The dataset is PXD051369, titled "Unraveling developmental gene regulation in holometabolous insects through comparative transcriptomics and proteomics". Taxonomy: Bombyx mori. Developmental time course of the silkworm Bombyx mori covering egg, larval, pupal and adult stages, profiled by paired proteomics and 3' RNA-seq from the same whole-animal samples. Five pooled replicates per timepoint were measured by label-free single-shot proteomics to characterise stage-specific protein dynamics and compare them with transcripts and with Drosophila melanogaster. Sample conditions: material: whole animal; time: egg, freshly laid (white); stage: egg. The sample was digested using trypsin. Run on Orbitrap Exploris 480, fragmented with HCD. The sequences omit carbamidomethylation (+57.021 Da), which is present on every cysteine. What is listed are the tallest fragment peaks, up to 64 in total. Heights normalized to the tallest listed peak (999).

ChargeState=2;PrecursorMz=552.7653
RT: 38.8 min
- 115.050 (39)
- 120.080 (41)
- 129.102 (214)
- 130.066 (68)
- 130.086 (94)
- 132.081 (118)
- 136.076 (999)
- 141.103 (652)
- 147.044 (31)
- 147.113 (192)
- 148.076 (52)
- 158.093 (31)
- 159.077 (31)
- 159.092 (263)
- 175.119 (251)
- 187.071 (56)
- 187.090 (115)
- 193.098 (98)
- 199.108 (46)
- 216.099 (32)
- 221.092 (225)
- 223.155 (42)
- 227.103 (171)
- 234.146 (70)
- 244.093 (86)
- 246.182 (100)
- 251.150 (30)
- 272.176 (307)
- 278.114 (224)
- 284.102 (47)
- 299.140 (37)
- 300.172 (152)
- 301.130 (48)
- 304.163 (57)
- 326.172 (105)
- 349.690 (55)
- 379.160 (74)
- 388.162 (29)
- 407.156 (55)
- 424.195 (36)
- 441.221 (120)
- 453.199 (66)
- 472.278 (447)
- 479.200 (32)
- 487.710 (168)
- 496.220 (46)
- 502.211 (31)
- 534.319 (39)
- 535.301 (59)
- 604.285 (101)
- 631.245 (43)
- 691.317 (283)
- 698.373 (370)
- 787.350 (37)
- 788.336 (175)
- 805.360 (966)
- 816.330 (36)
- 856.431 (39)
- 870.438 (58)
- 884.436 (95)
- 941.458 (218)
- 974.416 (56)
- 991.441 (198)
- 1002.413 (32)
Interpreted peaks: 147.11 (y1 +K), 246.18 (y2 +V), 472.28 (y4 +PE), 698.37 (y6 +PE), 349.69 (y6++), 884.44 (y8 +GE), 941.46 (y9 +G), 221.09 (b2 +YG), 278.11 (b3 +G), 407.16 (b4 +E), 129.10 (y1-H2O), 130.09 (y1-NH3), 193.10 (a2), 379.16 (a4), 244.09 (internal GGE), 326.17 (internal PEV), 453.20 (internal EPEP), 136.08 (imm(Y))
Best candidate: YGGEPEPEVK
P(correct): 0.98
Other candidates: -
Mods: none
Theoretical neutral mass: 1103.5135 Da
Share of listed intensity explained: 41%
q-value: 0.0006
Organism: Bombyx mori
Residues whose order the peaks leave open: P5-E6, P7-E8
Likely co-fragmented peptide: LWNSYHER, 2+, precursor 552.76. Ions: 175.12 (y1), 300.17 (b2), 304.16 (y2), 441.22 (y3), 604.29 (y4), 691.32 (y5), 805.36 (y6), 991.44 (y7)